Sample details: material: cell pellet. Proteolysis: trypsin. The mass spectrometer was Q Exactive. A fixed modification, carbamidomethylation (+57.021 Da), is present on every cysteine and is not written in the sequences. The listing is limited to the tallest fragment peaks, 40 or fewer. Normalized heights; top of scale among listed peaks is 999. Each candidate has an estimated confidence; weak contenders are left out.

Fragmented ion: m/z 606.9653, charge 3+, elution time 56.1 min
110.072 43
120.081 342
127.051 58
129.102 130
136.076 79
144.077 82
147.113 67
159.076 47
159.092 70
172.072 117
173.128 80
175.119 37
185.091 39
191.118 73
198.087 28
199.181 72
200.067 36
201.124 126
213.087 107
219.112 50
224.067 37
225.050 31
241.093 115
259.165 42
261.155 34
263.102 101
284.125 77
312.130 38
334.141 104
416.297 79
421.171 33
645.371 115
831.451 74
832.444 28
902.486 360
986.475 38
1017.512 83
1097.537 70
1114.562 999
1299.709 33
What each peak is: 147.113 -> y1, 416.297 -> y3, 645.371 -> y5, 831.451 -> y6, 902.486 -> y7, 1017.512 -> y8, 1114.562 -> y9, 172.072 -> b2, 129.102 -> y1-H2O, 1097.537 -> y9-NH3, 241.093 -> b3-H2O, 312.130 -> b4-H2O, 144.077 -> a2, 159.076 -> int(SA), 185.091 -> int(PD-CO), 191.118 -> int(AF-CO), 213.087 -> int(PD), 219.112 -> int(AF), 263.102 -> int(FD), 284.125 -> int(PDA), 334.141 -> int(AFD), 421.171 -> int(SAFD), 120.081 -> imm F, 159.092 -> imm W
Sequence: NGSAFDIPDAWNDRIK
Confidence in the match: very strong
Formula: C80H119N23O26
Calculated monoisotopic mass: 1817.8697 Da
Error: +2.4 ppm
Cleavages seen: 8 of 15
Source protein: ABC transporter, solute-binding protein (FUT82_03110, A0A0B7GVX3)
Position in protein: 244-259
Precursor neutral mass: 1817.874 Da
Residues whose order the peaks leave open: N1-G2, S3-I7, N12-D13, R14-I15